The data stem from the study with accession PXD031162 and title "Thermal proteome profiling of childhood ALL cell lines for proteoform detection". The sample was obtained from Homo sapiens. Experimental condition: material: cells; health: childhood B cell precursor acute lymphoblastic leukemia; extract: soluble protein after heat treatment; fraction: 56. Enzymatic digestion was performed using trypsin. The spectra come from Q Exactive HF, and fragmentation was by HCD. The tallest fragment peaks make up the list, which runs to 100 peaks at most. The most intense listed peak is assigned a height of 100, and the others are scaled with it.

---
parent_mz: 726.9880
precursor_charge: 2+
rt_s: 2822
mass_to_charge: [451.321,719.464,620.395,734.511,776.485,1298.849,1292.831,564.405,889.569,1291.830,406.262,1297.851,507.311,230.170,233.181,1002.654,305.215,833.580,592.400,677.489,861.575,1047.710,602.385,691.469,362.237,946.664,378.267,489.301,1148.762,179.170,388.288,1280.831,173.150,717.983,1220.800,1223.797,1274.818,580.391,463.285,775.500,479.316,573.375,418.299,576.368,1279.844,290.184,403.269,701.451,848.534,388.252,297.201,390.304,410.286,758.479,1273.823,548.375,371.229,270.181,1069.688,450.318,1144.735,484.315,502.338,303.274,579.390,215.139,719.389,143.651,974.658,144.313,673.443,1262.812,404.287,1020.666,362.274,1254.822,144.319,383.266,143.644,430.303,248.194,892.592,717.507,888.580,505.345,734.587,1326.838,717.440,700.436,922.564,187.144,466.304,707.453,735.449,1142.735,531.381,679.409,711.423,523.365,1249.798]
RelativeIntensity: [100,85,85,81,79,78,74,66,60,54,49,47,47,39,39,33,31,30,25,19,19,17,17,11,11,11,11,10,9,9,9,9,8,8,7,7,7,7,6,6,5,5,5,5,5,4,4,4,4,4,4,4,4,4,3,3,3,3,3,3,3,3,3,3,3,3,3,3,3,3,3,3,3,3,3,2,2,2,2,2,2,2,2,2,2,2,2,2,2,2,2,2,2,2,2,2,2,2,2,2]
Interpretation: (tmtpro)-TTLVGIIK(tmtpro)
Confidence: firm, 99%
Mods: a TMTpro tag on the N-terminus and a TMTpro tag on K8
Calculated monoisotopic mass: 1451.9572 Da
Matched intensity: 62%
Protein: WASH complex subunit 5 (WASHC5, Q12768)
Residues: 692-699
Neutral mass: 1451.961 Da
What each peak is: 187.144 internal-TL-CO | 215.139 internal-TL | 270.181 internal-LVG | 305.215 cleaved tag | 371.229 internal-TLVG | 378.267 a1 | 383.266 internal-LVGI | 406.262 b1 | 451.321 y1 | 479.316 a2 | 489.301 b2-H2O | 507.311 b2 | 564.405 y2 | 592.400 a3 | 602.385 b3-H2O | 620.395 b3 | 677.489 y3 | 691.469 a4 | 701.451 b4-H2O | 717.983 precursor-H2O++ | 719.464 b4 | 734.511 y4 | 758.479 b5-H2O | 776.485 b5 | 833.580 y5 | 861.575 a6 | 889.569 b6 | 946.664 y6 | 974.658 a7 | 1002.654 b7 | 1047.710 y7